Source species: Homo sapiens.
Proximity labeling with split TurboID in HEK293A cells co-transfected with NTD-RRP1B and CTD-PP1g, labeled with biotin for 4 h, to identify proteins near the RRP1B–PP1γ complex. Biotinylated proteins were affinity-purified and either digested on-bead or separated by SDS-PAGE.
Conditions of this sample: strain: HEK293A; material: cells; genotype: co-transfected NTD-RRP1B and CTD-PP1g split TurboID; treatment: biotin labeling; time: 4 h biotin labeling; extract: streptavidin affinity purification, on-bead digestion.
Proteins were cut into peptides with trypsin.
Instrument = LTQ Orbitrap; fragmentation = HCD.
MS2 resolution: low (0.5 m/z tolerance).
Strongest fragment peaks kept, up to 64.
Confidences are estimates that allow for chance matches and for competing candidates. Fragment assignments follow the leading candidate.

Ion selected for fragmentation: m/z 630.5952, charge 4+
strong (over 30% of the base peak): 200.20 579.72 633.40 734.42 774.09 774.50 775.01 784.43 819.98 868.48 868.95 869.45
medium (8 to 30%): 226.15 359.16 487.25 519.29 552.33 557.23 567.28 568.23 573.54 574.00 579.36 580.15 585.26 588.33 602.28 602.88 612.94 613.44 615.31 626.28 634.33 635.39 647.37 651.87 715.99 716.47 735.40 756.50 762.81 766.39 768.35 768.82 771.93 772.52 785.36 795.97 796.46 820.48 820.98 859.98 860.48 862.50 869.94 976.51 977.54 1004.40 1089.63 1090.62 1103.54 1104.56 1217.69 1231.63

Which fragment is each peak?
633.40 is y6, 734.42 is y7 +T, 862.50 is y8 +K, 976.51 is y9 +N, 1089.63 is y10 +L, 1217.69 is y11 +Q, 819.98 is y16^2, 868.48 is y17^2 +P, 579.72 is y17^3, 774.50 is y23^3, 200.20 is b2 +AK, 647.37 is b7, 784.43 is b8 +H, 567.28 is b12^2, 602.28 is b13^2 +A, 651.87 is b14^2 +V, 715.99 is b15^2 +Q, 772.52 is b16^2 +L, 519.29 is y5-NH3, 766.39 is b8-H2O, 626.28 is parent-H2O^4, 634.33 is y6+i, 735.40 is y7+i, 785.36 is b8+i, 977.54 is y9+i, 1090.62 is y10+i

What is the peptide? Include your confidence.
#1 AKSSTATHPPGPAVQLNKTPSSSKK [0.99]

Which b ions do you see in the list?
b2, b7, b8, b12, b13, b14, b15 and b16.

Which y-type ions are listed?
y6, y7, y8, y9, y10, y11, y16, y17 and y23.

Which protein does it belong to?
Ribosomal RNA processing protein 1 homolog B (RRP1B, Q14684), residues 659 to 683.